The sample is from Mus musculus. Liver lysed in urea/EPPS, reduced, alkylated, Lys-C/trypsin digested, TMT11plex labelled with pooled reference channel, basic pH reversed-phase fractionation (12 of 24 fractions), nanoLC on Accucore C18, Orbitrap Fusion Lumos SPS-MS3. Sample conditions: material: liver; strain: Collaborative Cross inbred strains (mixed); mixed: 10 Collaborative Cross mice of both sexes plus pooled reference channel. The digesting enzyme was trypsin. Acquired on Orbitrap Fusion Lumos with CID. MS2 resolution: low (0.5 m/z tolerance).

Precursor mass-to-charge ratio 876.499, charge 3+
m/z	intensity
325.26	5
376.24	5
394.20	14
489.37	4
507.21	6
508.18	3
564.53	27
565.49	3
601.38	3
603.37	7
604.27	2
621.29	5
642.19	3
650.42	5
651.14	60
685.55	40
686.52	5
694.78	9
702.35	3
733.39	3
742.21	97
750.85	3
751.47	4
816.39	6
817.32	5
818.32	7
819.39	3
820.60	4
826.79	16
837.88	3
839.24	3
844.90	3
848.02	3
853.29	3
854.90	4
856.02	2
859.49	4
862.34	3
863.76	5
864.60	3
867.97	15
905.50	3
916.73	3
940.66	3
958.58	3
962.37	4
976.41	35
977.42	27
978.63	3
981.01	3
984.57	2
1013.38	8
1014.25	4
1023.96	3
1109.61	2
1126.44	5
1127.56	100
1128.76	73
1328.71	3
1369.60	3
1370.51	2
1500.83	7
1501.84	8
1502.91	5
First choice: (+229.16)-APSFSVSAPQVSIPDVNVNLK(+229.16) (99%)
Formula: C113[13C]8H197N27[15N]2O35; Calculated mass: 2626.4736 Da; Intensity explained: 76%; Cleavages seen: 11 of 20; From protein: AHNAK nucleoprotein (Ahnak, E9Q616); Residues: 4964-4984; Organism: Mus musculus; Observed mass: 2626.475 Da
Peak identities: {"376.24": "y1", "489.37": "y2", "564.53": "y8++", "601.38": "b10++", "603.37": "y3", "651.14": "b11++", "685.55": "b12-H2O++", "694.78": "b12++", "702.35": "y4", "742.21": "b13-H2O++", "750.85": "b13++", "816.39": "y5", "818.32": "b6", "819.39": "b6 isotope", "826.79": "y13++", "976.41": "b8", "977.42": "b8 isotope", "1109.61": "y8-H2O", "1127.56": "y8", "1128.76": "y8 isotope", "1369.60": "b12-H2O", "1370.51": "b12-H2O isotope", "1500.83": "b13", "1501.84": "b13 isotope"}